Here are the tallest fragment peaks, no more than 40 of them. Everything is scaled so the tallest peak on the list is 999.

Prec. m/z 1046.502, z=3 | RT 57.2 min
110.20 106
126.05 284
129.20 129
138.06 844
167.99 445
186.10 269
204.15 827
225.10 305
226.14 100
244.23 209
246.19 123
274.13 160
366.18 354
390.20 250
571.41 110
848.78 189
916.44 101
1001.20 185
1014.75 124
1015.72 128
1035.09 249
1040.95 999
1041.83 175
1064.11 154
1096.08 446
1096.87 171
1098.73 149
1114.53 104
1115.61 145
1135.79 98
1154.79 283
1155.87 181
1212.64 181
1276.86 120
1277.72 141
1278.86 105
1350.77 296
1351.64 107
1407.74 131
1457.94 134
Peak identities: nothing assigned
Proposed sequence: not identified

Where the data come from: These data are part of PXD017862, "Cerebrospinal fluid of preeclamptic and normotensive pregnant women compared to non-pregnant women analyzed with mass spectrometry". Organism of origin: Homo sapiens. The sample: material: cerebrospinal fluid. Digestion protease: trypsin. For these measurements the instrument was Orbitrap Fusion Lumos and fragmentation was done by HCD. Expect fragment mass errors of up to 0.5 m/z.